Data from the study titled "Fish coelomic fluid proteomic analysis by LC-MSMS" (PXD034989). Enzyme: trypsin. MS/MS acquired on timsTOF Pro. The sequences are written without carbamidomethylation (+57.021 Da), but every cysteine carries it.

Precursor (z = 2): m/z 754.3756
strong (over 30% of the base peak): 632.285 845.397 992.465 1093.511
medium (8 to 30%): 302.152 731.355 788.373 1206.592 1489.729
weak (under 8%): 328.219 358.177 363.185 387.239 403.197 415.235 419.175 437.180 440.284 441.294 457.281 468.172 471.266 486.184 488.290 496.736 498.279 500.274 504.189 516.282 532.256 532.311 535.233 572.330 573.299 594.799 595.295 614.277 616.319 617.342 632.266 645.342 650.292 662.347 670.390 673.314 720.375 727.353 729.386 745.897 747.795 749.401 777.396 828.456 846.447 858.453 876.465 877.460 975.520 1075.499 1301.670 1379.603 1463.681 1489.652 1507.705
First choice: GMLLTFGGVPGDSEK
Conf.: 0.99
Bonds covered: 9 of 14
Measured neutral mass: 1506.737 Da
Stretches of unproven order: G1-L3, G11-D12, S13-K15
Annotation: 302.152 = b3, 328.219 = internal LLT, 363.185 = y3, 387.239 = a4, 415.235 = b4, 486.184 = internal PGDSE, 488.290 = a5, 496.736 = y10^2+, 516.282 = b5, 535.233 = y5, 594.799 = y12-18^2+, 595.295 = y12-18^2+ iso1, 614.277 = y6-18, 632.285 = y6, 645.342 = b6-18, 720.375 = b7, 731.355 = y7, 749.401 = a8, 777.396 = b8, 788.373 = y8, 845.397 = y9, 858.453 = b9-18, 876.465 = b9, 992.465 = y10, 1075.499 = y11-18, 1093.511 = y11, 1206.592 = y12, 1301.670 = y13-18